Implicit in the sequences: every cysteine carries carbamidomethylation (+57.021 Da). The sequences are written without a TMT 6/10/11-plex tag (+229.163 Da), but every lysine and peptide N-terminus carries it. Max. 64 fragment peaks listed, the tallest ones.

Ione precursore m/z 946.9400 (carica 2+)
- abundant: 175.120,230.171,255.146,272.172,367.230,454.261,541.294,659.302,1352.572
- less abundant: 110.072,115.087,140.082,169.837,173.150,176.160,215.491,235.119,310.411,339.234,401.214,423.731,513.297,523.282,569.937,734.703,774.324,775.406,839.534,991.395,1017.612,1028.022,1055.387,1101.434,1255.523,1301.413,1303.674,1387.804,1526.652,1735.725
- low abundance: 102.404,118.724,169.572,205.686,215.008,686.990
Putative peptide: HSSPHQSEDEEEPR
Confidence in the match: 99%
Theoretical neutral mass: 1891.8499 Da; Precursor error: +8.2 ppm; From protein: Glycogen [starch] synthase, muscle (Gys1, Q9Z1E4); Residues: 651-664; Protein's organism: Mus musculus; Measured neutral mass: 1891.865 Da
Marked peaks: 272.172 = y2 | 230.171 = cleaved tag | 659.302 = y5 | 175.120 = y1 | 367.230 = b1 | 1352.572 = y11 | 454.261 = b2 | 255.146 = y2-NH3 | 541.294 = b3 | 110.072 = Imm-H | 339.234 = a1 | 235.119 = internal PH | 774.324 = y6 | 775.406 = b5 | 513.297 = a3 | 401.214 = y3 | 1101.434 = y9-NH3 | 1255.523 = y10 | 523.282 = b3-H2O

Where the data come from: The sample derives from Mus musculus. Digestion protease: trypsin. What were the spectra measured on? Q Exactive HF.